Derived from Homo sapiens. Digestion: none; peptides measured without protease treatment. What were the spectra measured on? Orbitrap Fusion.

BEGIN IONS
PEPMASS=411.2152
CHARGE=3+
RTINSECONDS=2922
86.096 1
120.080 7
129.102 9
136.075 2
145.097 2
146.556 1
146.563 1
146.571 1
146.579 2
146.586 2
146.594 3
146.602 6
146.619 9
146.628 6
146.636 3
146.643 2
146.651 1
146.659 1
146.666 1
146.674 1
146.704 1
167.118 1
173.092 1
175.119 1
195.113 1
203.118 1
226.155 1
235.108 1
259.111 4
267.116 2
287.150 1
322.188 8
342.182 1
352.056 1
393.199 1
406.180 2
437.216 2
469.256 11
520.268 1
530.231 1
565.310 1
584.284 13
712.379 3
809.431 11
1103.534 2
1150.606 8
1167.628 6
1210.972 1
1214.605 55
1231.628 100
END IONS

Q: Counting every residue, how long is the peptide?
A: Its length is 9 residues.

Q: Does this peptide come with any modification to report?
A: The answer is yes: oxidation on M2.

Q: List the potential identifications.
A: KM(ox)FPKDFRF 99%

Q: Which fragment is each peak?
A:
y2	322.188
y3	469.256
y4	584.284
y5	712.379
y6	809.431
y8	1103.534
b2-NH3	259.111
b3-NH3	406.180
p	1231.628
Imm-F	120.080

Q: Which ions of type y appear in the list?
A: y2, y3, y4, y5, y6 and y8.

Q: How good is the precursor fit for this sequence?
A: A theoretical m/z of 411.2146 puts the error at +1.5 ppm.

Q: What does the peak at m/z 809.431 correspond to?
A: Ion: y6. m/z: 809.431. Corresponds to the last 6 residues (PKDFRF), charge 1+.

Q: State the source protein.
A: Tubulin polyglutamylase TTLL6 (TTLL6, Q8N841), residues 186 to 194.